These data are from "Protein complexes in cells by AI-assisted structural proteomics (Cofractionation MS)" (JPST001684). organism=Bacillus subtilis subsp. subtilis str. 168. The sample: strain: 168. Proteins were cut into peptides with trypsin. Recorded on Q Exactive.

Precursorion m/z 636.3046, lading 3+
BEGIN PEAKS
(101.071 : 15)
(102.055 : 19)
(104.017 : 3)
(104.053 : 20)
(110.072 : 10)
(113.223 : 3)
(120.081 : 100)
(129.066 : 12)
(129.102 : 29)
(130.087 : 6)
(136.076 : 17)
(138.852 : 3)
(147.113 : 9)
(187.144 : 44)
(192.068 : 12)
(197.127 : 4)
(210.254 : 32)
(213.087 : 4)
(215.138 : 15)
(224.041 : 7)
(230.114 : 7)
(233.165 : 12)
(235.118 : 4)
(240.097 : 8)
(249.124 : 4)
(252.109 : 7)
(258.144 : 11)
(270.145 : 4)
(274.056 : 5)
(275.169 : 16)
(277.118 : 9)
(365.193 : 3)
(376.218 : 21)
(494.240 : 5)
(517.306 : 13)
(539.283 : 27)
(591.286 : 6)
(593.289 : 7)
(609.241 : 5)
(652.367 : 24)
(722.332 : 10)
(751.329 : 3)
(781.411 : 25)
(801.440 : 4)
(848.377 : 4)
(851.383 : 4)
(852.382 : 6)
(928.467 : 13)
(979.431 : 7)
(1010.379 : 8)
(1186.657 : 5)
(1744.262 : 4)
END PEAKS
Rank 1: MPHNLEEQFEIYTQK [very strong, 99%]
Mods: none
Molecular formula: C85H127N21O27S
Monoisotopic mass: 1905.8931 Da
Bonds covered: 10 of 14
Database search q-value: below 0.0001
Measured neutral mass: 1905.892 Da
Residues the ladder does not order: M1-L5
Identified fragments: y1+ 147.11, y2+ 275.17, y3+ 376.22, y4+ 539.28, y4++ 270.15, y5+ 652.37, y6+ 781.41, y7+ 928.47, b5+ 593.29, b6+ 722.33, b7+ 851.38, b8+ 979.43, y1-H2O+ 129.10, y1-NH3+ 130.09, y2-NH3+ 258.14, int TQ 230.11, int PH 235.12, int FE-CO 249.12, int HN 252.11, int FE 277.12, int HNL 365.19, int HNLE 494.24, int PHNLE 591.29, imm(Q) 101.07, imm(E) 102.06, imm(M) 104.05, imm(H) 110.07, imm(F) 120.08, imm(Y) 136.08